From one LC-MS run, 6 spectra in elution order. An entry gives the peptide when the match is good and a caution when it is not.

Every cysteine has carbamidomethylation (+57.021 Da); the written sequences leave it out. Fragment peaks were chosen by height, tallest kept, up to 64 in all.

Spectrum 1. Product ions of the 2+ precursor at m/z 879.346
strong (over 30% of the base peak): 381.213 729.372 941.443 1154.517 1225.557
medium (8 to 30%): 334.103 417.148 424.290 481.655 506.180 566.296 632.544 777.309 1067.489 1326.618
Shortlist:
1. ADM[Oxidation]TASGS[Phospho]PDYGQPHK - probable
2. ADM[Oxidation]TAS[Phospho]GSPDYGQPHK - unlikely
The site of the modification is ambiguous.
Formula: C69H105N20O30PS
Interpreted peaks for the first candidate: 566.296 (y5), 729.372 (y6), 941.443 (y8), 334.103 (b3), 1067.489 (y10-H3PO4), 1154.517 (y11-H3PO4), 1225.557 (y12-H3PO4), 1326.618 (y13-H3PO4), 777.309 (y14-H2O(2+)), 417.148 (b4-H2O)

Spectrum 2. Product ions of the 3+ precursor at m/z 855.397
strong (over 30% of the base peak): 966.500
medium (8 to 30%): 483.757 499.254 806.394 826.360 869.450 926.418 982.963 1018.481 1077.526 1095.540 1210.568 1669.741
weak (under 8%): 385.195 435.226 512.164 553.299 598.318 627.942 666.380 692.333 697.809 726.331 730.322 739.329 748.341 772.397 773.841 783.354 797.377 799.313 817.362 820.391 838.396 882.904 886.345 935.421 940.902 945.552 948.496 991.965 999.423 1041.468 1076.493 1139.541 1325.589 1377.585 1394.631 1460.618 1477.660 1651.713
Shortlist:
1. VAELALSLSSTS[Phospho]DDEPPSSVSHGAK - probable
Formula: C104H171N28O45P
Interpreted peaks: 499.254 (y5), 772.397 (y8), 869.450 (y9), 435.226 (y9(2+)), 966.500 (y10), 483.757 (y10(2+)), 1095.540 (y11), 1210.568 (y12), 1325.589 (y13), 940.902 (y18(2+)), 1076.493 (y21(2+)), 948.496 (y10-H2O), 1077.526 (y11-H2O), 1394.631 (y14-H3PO4), 697.809 (y14-H3PO4(2+)), 748.341 (y15-H3PO4(2+)), 1669.741 (y17-H3PO4), 935.421 (y19-H3PO4(2+)), 991.965 (y20-H3PO4(2+)), 666.380 (b7-H2O)

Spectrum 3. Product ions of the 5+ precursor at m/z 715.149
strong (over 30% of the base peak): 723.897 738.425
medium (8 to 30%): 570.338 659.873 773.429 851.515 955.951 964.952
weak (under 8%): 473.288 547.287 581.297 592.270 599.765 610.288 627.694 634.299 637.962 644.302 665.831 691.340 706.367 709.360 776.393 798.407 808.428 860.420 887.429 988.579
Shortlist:
1. SS[Phospho]PQLDPLRKS[Phospho]PTMEQAVQTASAHLPAPAAVGR - possible
2. S[Phospho]SPQLDPLRKS[Phospho]PTMEQAVQTASAHLPAPAAVGR - unlikely
3. SS[Phospho]PQLDPLRKSPT[Phospho]MEQAVQTASAHLPAPAAVGR - unlikely
The site of the modification is ambiguous.
Interpreted peaks for the first candidate: 473.288 (y5), 570.338 (y6), 738.425 (y8), 851.515 (y9), 988.579 (y10), 659.873 (y14(2+)), 723.897 (y15(2+)), 773.429 (y16(2+)), 610.288 (b6-H3PO4), 964.952 (b17-H3PO4(2+))

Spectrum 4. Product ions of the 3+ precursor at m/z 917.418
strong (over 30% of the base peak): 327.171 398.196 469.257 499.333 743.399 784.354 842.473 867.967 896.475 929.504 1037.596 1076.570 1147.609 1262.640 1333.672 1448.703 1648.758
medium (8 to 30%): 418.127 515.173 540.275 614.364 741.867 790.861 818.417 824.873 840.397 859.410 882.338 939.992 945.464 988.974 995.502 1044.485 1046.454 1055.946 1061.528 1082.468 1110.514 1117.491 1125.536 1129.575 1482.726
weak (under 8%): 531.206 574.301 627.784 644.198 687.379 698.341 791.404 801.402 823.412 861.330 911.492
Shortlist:
1. [Acetyl]-MEDLDQSPLVSSSDS[Phospho]PPRPQPAFK - possible
2. [Acetyl]-MEDLDQSPLVSSS[Phospho]DSPPRPQPAFK - unlikely
3. [Acetyl]-MEDLDQSPLVS[Phospho]SSDSPPRPQPAFK - unlikely
4. [Acetyl]-MEDLDQSPLVSS[Phospho]SDSPPRPQPAFK - unlikely
The site of the modification is ambiguous.
Interpreted peaks for the first candidate: 687.379 (y6), 1037.596 (y9), 790.861 (y14(2+)), 840.397 (y15(2+)), 945.464 (y17(2+)), 988.974 (y18(2+)), 1110.514 (y20(2+)), 418.127 (b3), 531.206 (b4), 861.330 (b7), 698.341 (y13-H3PO4(2+)), 1482.726 (y14-H3PO4), 741.867 (y14-H3PO4(2+)), 791.404 (y15-H3PO4(2+)), 896.475 (y17-H3PO4(2+)), 939.992 (y18-H3PO4(2+)), 1044.485 (y19-NH3(2+)), 1061.528 (y20-H3PO4(2+))

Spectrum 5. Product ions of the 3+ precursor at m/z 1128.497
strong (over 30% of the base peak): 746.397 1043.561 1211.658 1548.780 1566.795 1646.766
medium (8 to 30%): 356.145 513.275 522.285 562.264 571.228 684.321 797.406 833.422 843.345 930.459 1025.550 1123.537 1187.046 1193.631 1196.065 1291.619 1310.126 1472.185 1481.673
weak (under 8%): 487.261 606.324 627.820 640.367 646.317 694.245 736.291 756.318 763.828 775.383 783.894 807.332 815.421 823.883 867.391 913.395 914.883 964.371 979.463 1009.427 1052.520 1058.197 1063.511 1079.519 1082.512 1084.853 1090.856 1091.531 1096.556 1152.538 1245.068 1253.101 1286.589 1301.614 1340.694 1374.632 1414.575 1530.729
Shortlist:
1. LLGS[Phospho]SEDLSSDSESHLPEEPAPLS[Phospho]PQQAFR - possible
2. LLGSS[Phospho]EDLSSDSESHLPEEPAPLS[Phospho]PQQAFR - unlikely
The site of the modification is ambiguous.
Interpreted peaks for the first candidate: 746.397 (y6), 913.395 (y7), 1123.537 (y9), 562.264 (y9(2+)), 1291.619 (y11), 646.317 (y11(2+)), 1646.766 (y14), 823.883 (y14(2+)), 1245.068 (y22(2+)), 1301.614 (y23(2+)), 815.421 (y7-H3PO4), 1025.550 (y9-H3PO4), 513.275 (y9-H3PO4(2+)), 1193.631 (y11-H3PO4), 1548.780 (y14-H3PO4), 1152.538 (y21-H3PO4(2+)), 1196.065 (y22-H3PO4(2+)), 1310.126 (y24-H3PO4(2+)), 1374.632 (y25-H3PO4(2+)), 684.321 (b7-H3PO4), 797.406 (b8-H3PO4), 763.828 (b15-H3PO4(2+)), 1187.046 (b23-H3PO4(2+)), 356.145 (PEE internal)

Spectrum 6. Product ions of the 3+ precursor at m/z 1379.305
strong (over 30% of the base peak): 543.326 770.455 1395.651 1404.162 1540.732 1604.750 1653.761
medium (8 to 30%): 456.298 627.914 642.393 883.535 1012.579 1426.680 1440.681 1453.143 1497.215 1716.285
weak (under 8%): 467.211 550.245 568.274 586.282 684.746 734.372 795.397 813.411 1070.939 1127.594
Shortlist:
1. AGSSSLTQVTDLAPSLHDLDNIFDNS[Phospho]DDDELGAVSPALR - probable
Formula: C171H272N47O70P
Interpreted peaks: 456.298 (y4), 543.326 (y5), 642.393 (y6), 770.455 (y8), 883.535 (y9), 1012.579 (y10), 1127.594 (y11), 1453.143 (y26(2+)), 1426.680 (y14-H3PO4), 1540.732 (y15-H3PO4), 1404.162 (y26-H3PO4(2+)), 586.282 (b7-H2O), 813.411 (b9-H2O)

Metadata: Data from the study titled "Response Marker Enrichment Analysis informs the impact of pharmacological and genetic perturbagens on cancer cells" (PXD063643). The sample originates from Homo sapiens. The proteins were cleaved with trypsin. Spectra were acquired on Q Exactive.